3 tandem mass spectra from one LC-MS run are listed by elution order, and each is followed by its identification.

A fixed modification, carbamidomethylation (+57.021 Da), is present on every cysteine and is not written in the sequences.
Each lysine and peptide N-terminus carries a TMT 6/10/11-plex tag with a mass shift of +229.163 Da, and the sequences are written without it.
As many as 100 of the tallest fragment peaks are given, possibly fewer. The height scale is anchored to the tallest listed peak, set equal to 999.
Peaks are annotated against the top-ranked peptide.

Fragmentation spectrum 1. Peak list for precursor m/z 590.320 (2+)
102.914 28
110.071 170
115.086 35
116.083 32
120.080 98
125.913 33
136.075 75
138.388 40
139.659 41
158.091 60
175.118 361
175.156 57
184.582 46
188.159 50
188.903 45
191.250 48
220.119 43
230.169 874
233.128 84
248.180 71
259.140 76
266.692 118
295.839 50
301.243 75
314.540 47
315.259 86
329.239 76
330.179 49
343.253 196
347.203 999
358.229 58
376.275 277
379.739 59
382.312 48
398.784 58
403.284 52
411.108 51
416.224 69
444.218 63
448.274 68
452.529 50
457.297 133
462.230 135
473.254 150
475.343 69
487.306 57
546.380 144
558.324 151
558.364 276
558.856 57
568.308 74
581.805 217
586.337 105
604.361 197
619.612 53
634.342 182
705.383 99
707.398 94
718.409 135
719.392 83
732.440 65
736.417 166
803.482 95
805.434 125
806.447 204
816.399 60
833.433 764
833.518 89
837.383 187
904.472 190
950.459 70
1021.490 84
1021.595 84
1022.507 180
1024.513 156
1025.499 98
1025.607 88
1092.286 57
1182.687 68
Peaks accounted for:
m/z 175.118: y1+ +R
m/z 347.203: y3+ +AT
m/z 462.230: y4+ +N[Deamidated]
m/z 837.383: y7+ +NFN
m/z 343.253: b1+ +I
m/z 457.297: b2+ +N
m/z 604.361: b3+ +F
m/z 718.409: b4+ +N
m/z 833.433: b5+ +N[Deamidated]
m/z 904.472: b6+ +A
m/z 158.091: y1-NH3+
m/z 259.140: y2-NH3+
m/z 330.179: y3-NH3+
m/z 444.218: y4-H2O+
m/z 315.259: a1+
m/z 805.434: a5+
m/z 581.805: precursor-NH3++
m/z 120.080: imm(F)
m/z 230.169: intact tag
Assignment: INFNN[Deamidated]ATR
Confidence: 0.99
Monoisotopic mass: 1178.6247 Da
Source protein: gamma-butyrobetaine dioxygenase (BBOX1, A0ABI7XT10)

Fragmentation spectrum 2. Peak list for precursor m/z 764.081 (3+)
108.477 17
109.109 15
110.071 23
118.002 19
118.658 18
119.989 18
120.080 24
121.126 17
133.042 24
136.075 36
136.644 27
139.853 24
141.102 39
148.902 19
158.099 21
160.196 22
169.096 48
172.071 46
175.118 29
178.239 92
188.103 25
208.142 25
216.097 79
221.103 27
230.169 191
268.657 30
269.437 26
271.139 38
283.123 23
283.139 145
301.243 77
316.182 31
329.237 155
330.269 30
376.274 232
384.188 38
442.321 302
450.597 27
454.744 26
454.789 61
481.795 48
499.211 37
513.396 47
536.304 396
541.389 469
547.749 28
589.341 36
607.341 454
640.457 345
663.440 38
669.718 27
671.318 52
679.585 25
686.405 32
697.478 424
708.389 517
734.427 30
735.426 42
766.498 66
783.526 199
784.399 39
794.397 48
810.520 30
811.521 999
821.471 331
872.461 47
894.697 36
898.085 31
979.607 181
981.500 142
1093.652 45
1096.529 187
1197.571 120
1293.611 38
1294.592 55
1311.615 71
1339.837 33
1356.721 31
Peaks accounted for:
m/z 376.274: y1+ +K
m/z 536.304: y2+ +C
m/z 268.657: y2++
m/z 607.341: y3+ +A
m/z 708.389: y4+ +T
m/z 821.471: y5+ +L
m/z 981.500: y6+ +C
m/z 1096.529: y7+ +N[Deamidated]
m/z 1197.571: y8+ +T
m/z 1311.615: y9+ +N
m/z 329.237: b1+ +V
m/z 442.321: b2+ +I
m/z 541.389: b3+ +V
m/z 640.457: b4+ +V
m/z 697.478: b5+ +G
m/z 811.521: b6+ +N
m/z 979.607: b8+ +PA
m/z 1093.652: b9+ +N
m/z 1293.611: y9-H2O+
m/z 1294.592: y9-NH3+
m/z 301.243: a1+
m/z 513.396: a3+
m/z 783.526: a6+
m/z 141.102: int(PA-CO)
m/z 169.096: int(PA)
m/z 172.071: int(GN)
m/z 188.103: int(NT-CO)
m/z 216.097: int(NT)
m/z 271.139: int(VGN)
m/z 283.139: int(NPA)
m/z 384.188: int(PANT)
m/z 499.211: int(PANTN[Deamidated])
m/z 133.042: imm(C(cam))
m/z 230.169: intact tag
Assignment: VIVVGNPANTN[Deamidated]CLTACK
Confidence: 0.99
Monoisotopic mass: 2289.2227 Da
Source protein: Malate dehydrogenase, cytoplasmic (MDH1, Q7YRU4)

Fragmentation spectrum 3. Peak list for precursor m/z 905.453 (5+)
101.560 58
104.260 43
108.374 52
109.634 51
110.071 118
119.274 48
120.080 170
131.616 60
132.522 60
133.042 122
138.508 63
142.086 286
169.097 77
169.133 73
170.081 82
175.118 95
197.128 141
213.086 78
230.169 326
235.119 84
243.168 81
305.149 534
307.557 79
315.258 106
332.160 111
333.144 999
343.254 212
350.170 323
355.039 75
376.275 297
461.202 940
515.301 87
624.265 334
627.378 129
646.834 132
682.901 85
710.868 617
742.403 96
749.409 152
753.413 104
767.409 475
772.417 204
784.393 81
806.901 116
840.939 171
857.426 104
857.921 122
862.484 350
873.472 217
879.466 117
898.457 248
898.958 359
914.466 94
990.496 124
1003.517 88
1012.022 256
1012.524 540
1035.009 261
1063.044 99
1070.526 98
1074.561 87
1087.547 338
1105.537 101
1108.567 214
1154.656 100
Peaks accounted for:
m/z 376.275: y1+ +K
m/z 627.378: y3+ +HN
m/z 742.403: y4+ +D
m/z 879.466: y5+ +H
m/z 1108.567: y7+ +TQ
m/z 806.901: y11++
m/z 857.426: y12++ +T
m/z 1012.022: y15++ +PVL
m/z 646.834: b6++
m/z 710.868: b7++ +Q
m/z 767.409: b8++ +I
m/z 840.939: b9++ +F
m/z 898.457: b10++ +D
m/z 1035.009: b13++ +GTD
m/z 1070.526: b14++ +A
m/z 990.496: y6-NH3+
m/z 1003.517: y15-NH3++
m/z 110.071: imm(H)
m/z 120.080: imm(F)
m/z 133.042: imm(C(cam))
m/z 230.169: intact tag
m/z 857.921: y12++ isotope
m/z 898.958: b10++ isotope
m/z 1012.524: y15++ isotope
Assignment: TKEEWCQIFDGTDACVTPVLTFEEVTQHDHNK with an M+1 precursor
Confidence: 0.90
Monoisotopic mass: 4521.2189 Da
Source protein: Alpha-methylacyl-CoA racemase (SLC45A2, A0ABI7Y157)

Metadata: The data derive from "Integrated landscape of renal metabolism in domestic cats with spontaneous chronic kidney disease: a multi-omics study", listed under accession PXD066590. The biological source of the sample is Felis catus. Experimental condition: material: kidney cortex. Proteins were subjected to digestion with trypsin. What were the spectra measured on? Orbitrap Fusion Lumos.